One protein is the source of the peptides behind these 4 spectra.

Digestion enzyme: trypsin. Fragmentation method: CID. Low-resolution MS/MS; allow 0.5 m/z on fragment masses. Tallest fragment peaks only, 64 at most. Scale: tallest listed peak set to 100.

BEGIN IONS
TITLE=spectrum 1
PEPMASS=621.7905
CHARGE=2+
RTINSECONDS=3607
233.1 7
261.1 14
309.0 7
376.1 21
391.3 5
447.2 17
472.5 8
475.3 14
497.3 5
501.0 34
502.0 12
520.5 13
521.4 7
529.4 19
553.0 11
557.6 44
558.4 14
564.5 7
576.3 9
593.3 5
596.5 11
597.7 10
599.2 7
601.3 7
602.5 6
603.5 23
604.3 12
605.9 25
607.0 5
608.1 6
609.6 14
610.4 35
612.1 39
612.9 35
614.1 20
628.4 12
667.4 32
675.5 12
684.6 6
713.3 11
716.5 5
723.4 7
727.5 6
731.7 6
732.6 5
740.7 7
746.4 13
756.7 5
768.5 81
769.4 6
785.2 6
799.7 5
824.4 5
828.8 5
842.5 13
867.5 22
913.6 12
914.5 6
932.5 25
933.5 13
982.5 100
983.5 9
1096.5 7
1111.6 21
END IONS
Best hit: MEDVTFEMLK [0.99]
Ions assigned:
- 982.5: y8
- 768.5: y6
- 667.4: y5
- 867.5: y7
- 376.1: b3
- 1111.6: y9
- 447.2: a4
- 261.1: b2
- 475.3: b4
- 576.3: b5
- 233.1: a2
- 1096.5: b9
- 723.4: b6
- 769.4: y6 isotope
- 824.4: a7
- 391.3: y3

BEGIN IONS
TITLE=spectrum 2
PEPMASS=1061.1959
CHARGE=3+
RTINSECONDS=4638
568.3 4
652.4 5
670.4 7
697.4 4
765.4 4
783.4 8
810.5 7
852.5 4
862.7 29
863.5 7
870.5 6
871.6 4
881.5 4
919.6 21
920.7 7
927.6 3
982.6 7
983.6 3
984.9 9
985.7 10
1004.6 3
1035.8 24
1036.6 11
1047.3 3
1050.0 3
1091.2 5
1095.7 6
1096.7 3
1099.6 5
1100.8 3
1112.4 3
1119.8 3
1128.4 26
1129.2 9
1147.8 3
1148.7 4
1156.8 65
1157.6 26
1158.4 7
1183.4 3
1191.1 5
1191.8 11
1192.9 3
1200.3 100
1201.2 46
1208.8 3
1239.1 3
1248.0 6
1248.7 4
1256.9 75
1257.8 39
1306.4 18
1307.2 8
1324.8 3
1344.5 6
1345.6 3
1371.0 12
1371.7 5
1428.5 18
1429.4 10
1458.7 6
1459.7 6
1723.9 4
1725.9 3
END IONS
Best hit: GLGVDEVISGGQTMNPSTDDILTAIEHVNAK [0.99]
Ions assigned:
- 1200.3: y23(2+)
- 1256.9: y24(2+)
- 1156.8: y22(2+)
- 862.7: y16(2+)
- 1128.4: y21(2+)
- 1035.8: y19(2+)
- 919.6: y17(2+)
- 1428.5: y27(2+)
- 1306.4: y25(2+)
- 1371.0: y26(2+)
- 1191.8: y11-NH3 or y23-NH3(2+)
- 984.9: y18(2+)
- 783.4: b8
- 670.4: b7
- 982.6: y9
- 810.5: y7
- 1458.7: b15
- 870.5: b9
- 1459.7: b15 isotope
- 1344.5: b14
- 1099.6: y20(2+)
- 652.4: b7-H2O
- 568.3: y5
- 881.5: y8
- 1723.9: y16
- 852.5: b9-H2O
- 697.4: y6
- 871.6: b9 isotope
- 1725.9: b18-H2O
- 927.6: b10
- 1112.4: b12
- 1345.6: b14 isotope
- 983.6: y9 isotope
- 1208.8: y11

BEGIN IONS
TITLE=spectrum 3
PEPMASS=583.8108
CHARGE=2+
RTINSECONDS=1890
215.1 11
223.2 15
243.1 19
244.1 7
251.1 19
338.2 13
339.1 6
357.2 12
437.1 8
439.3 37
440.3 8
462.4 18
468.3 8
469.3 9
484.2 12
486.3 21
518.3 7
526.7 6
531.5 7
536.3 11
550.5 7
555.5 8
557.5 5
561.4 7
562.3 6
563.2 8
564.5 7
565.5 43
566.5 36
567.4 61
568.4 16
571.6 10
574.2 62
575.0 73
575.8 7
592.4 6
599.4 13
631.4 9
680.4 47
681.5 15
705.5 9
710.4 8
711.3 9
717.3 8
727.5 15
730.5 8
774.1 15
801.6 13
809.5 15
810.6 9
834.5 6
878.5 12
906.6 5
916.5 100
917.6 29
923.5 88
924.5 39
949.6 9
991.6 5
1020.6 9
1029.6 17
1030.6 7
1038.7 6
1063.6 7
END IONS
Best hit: HIDAVLNDAAK [0.99]
Ions assigned:
- 916.5: y9
- 575.0: prec-H2O(2+)
- 917.6: y9 isotope
- 251.1: b2
- 1029.6: y10
- 223.2: a2
- 801.6: y8
- 338.2: a3
- 878.5: b8
- 536.3: b5
- 949.6: b9
- 1020.6: b10
- 631.4: y6
- 730.5: y7
- 437.1: b4
- 1030.6: y10 isotope

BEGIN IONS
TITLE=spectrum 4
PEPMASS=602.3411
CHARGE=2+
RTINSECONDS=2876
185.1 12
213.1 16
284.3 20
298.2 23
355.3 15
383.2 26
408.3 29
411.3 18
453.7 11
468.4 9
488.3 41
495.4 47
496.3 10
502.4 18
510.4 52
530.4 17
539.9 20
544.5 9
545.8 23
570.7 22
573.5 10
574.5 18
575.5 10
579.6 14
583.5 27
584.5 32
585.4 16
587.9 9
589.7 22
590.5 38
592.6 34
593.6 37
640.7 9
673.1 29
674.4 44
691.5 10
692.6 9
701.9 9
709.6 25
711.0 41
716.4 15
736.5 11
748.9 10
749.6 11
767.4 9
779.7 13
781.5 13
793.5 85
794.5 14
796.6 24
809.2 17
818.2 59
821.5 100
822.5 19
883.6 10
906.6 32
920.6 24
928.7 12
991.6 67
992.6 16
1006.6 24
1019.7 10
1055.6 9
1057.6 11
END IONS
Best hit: ALLLGQLSNM(ox)K [0.99]
Ions assigned:
- 793.5: y7
- 510.4: y9(2+)
- 495.4: y4
- 593.6: prec-H2O(2+)
- 906.6: y8
- 408.3: y3
- 709.6: b7
- 796.6: b8
- 298.2: b3
- 411.3: b4
- 794.5: y7 isotope
- 779.7: b8-NH3
- 185.1: b2
- 1057.6: b10
- 736.5: y6
- 496.3: y4 isotope
- 1019.7: y9
- 691.5: b7-H2O
- 468.4: b5

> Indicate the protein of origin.
DhaL domain-containing protein (SAMN02745229_02239, A0A1M5ZGR2, Butyrivibrio fibrisolvens).

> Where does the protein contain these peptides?
ALLLGQLSNMK (295-305), HIDAVLNDAAK (360-370), GLGVDEVISGGQTMNPSTDDILTAIEHVNAK (414-444), MEDVTFEMLK (548-557).

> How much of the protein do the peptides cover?
Coverage = 63/613 residues = 10%.